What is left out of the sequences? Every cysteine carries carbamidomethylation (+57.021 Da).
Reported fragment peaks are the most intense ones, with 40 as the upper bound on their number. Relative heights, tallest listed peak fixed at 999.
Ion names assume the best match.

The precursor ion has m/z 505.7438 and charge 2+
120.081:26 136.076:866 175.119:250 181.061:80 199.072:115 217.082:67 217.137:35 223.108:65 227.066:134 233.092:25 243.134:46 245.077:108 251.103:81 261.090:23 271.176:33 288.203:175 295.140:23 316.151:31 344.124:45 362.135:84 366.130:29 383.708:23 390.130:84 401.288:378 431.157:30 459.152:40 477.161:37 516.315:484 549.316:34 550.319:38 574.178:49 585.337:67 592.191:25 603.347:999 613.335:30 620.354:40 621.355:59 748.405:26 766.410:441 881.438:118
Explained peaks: 175.119 is y1; 288.203 is y2; 401.288 is y3; 516.315 is y4; 603.347 is y5; 766.410 is y6; 383.708 is y6++; 881.438 is y7; 245.077 is b2; 271.176 is y2-NH3; 585.337 is y5-H2O; 748.405 is y6-H2O; 227.066 is b2-H2O; 390.130 is b3-H2O; 477.161 is b4-H2O; 592.191 is b5-H2O; 217.082 is a2; 223.108 is int(YS-CO); 233.092 is int(YS-H2O); 251.103 is int(YS); 316.151 is int(SDL); 366.130 is int(DYS); 136.076 is immonium Y
Proposed peptide: EDYSDLIR - 0.99
Modified residues: none
Theoretical neutral mass: 1009.4716 Da
Share of listed intensity explained: 85%
Bond coverage: 7 of 7
Order taken from the database: none

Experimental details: Species sampled: Moorella thermoacetica ATCC 39073. The sample: strain: ATCC 39073. The protein sample was treated with trypsin for digestion. Acquisition: HCD on Orbitrap Fusion Lumos.